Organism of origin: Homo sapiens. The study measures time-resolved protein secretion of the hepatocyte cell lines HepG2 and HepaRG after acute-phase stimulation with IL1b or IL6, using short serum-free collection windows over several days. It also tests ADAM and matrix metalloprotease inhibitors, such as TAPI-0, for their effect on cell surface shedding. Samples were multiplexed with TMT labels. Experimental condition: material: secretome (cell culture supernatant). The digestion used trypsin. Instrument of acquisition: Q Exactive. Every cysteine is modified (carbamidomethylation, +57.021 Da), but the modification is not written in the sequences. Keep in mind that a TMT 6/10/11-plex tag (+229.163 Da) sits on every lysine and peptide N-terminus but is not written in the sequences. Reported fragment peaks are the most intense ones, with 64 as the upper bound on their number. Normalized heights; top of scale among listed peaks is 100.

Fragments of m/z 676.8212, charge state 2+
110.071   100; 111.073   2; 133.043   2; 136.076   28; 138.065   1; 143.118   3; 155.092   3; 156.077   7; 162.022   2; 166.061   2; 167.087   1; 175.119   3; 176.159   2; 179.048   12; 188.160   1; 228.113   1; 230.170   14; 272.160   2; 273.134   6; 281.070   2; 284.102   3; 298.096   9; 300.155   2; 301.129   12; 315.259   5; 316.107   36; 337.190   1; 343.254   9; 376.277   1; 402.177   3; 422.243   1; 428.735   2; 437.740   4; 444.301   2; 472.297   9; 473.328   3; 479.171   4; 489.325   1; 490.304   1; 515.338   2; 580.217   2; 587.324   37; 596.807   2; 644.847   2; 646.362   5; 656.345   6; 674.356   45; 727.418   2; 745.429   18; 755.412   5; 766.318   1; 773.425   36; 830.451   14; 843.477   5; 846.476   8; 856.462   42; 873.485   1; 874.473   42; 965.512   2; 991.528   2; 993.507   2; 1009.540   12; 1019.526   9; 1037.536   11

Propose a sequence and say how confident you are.
LEDSVTYHC (high)

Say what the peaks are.
110.071  immonium H
111.073  immonium H 13C
133.043  immonium C(cam)
136.076  immonium Y
179.048  y1
230.170  whole tag
273.134  int(YH-CO)
298.096  y2-H2O
301.129  int(YH)
315.259  a1
316.107  y2
343.254  b1
402.177  int(TYH)
444.301  a2
472.297  b2
479.171  y3
580.217  y4
587.324  b3
646.362  a4
656.345  b4-H2O
674.356  b4
745.429  a5
755.412  b5-H2O
766.318  y6
773.425  b5
846.476  a6
856.462  b6-H2O
874.473  b6
1009.540  a7
1019.526  b7-H2O
1037.536  b7

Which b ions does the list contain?
b1, b2, b3, b4, b5, b6 and b7.

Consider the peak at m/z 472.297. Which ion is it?
The annotation at m/z 472.297 is b2, which stands for the first 2 residues (LE), charge 1+.

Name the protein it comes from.
Complement factor B (CFB, P00751), residues 183 to 191.